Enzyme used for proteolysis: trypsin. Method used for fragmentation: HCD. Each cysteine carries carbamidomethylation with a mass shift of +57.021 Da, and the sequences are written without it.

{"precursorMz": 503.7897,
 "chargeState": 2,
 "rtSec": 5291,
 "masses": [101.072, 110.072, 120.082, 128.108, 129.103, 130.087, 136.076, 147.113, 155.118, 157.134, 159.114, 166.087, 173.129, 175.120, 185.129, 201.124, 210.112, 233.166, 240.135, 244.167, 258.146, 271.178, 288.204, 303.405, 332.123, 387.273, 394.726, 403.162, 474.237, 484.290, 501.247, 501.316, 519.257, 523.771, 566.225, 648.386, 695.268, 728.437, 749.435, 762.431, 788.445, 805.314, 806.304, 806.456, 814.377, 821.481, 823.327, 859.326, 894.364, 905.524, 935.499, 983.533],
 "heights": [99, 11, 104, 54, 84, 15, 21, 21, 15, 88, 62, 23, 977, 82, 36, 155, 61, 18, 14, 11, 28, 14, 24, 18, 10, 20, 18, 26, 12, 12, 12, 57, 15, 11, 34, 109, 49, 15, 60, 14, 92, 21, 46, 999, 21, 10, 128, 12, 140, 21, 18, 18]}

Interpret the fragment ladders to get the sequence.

The precursor's neutral mass is 1005.565 Da, given m/z 503.7897 and charge 2+.

y ions, from the C-terminus, starting at water plus a proton (19.018):
y1 175.120: +156.102 = R
y2 288.204: +113.084 = L/I
y3 387.273: +99.069 = V
y4 501.316: +114.043 = N
y5 648.386: +147.070 = F
y6 749.435: +101.049 = T
y7 806.456: +57.021 = G
y8 905.524: +99.068 = V
The whole peptide (MH+) lies 101.05 above the last y ion, matching T

Here is the b series, read from the N-terminus and starting from a proton (1.007):
b2 201.124: +200.117 = a gap, perhaps L/I + S, or T + V
b3 258.146: +57.022 = G

For the matched peptide, TVGTFNVIR, the calculated mass is 1005.561 Da. These steps cannot tell L from I.

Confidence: very high, 99%
Interpreted peaks:
Imm-F 120.082
a2 173.129
y1 175.120
b2 201.124
b3-18 240.135
b3 258.146
y2-17 271.178
y2 288.204
y3 387.273
y7-18^2+ 394.726
y4-17 484.290
y4 501.316
y5 648.386
y6 749.435
y7-18 788.445
y7 806.456
y8 905.524